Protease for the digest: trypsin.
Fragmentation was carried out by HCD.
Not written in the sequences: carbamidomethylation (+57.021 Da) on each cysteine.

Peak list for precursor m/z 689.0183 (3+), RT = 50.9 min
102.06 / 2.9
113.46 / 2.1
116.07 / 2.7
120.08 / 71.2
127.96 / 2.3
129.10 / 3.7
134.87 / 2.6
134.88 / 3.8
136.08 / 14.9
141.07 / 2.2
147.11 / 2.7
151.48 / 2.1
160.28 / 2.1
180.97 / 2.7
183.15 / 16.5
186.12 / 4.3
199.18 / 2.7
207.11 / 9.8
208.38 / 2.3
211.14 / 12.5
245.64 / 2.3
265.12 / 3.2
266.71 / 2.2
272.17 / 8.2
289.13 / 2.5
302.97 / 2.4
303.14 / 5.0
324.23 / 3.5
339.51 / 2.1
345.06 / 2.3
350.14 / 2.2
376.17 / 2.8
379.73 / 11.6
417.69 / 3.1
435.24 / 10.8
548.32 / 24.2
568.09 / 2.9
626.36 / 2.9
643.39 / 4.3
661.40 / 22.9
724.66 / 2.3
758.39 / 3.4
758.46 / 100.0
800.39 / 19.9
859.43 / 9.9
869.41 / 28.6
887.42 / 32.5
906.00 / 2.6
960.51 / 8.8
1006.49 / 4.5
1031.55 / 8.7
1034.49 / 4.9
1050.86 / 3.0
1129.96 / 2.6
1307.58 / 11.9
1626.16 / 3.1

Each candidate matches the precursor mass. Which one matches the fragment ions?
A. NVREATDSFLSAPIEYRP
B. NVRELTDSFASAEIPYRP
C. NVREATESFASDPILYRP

Best fit: C

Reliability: secure
Peaks accounted for:
ion	m/z
E immonium	102.06
y1	116.07
F immonium	120.08
Y immonium	136.08
internal-PI-CO	183.15
a2	186.12
internal-PI	211.14
y2	272.17
internal-PIL	324.23
y6++	379.73
y3	435.24
y4	548.32
internal-PILYR	643.39
y5	661.40
y6	758.46
b7	800.39
a8	859.43
b8-H2O	869.41
b8	887.42
y8	960.51
a9	1006.49
y9	1031.55
b9	1034.49
b12	1307.58